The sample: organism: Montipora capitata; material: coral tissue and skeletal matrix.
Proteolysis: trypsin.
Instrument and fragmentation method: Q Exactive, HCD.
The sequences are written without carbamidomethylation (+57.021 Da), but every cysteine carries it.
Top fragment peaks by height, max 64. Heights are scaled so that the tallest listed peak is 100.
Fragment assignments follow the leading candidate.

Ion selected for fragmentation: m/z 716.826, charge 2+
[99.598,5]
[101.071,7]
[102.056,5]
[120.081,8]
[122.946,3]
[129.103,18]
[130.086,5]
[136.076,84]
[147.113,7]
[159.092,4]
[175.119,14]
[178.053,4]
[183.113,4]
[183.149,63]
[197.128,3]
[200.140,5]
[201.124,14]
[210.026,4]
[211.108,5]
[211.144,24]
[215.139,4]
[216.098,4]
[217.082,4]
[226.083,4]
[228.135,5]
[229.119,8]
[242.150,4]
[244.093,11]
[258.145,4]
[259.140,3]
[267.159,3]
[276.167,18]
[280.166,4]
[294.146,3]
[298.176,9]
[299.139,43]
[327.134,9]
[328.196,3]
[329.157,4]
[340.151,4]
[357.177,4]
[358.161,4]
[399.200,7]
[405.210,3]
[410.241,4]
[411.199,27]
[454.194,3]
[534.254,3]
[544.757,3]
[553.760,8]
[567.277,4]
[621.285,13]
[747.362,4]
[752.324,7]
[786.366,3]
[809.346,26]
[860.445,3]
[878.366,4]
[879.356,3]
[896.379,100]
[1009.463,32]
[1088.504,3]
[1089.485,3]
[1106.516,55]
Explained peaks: 175.119 y1 +R; 276.167 y2 +T; 405.210 y3 +E; 534.254 y4 +E; 621.285 y5 +S; 752.324 y6 +M; 809.346 y7 +G; 896.379 y8 +S; 1009.463 y9 +L; 1106.516 y10 +P; 553.760 y10 2+; 327.134 b2 +YY; 259.140 y2-NH3; 878.366 y8-H2O; 879.356 y8-NH3; 1088.504 y10-H2O; 1089.485 y10-NH3; 544.757 y10-H2O 2+; 299.139 a2; 183.113 internal LS-H2O; 183.149 internal PL-CO; 201.124 internal LS; 211.144 internal PL; 217.082 internal SE; 258.145 internal LSG; 280.166 internal PLS-H2O; 298.176 internal PLS; 102.056 E immonium; 136.076 Y immonium
ID: YYPLSGMSEETR - high, 99%
Mods: none; Elemental formula: C62H93N15O22S; Calculated monoisotopic mass: 1431.6340 Da; Matched intensity: 74%; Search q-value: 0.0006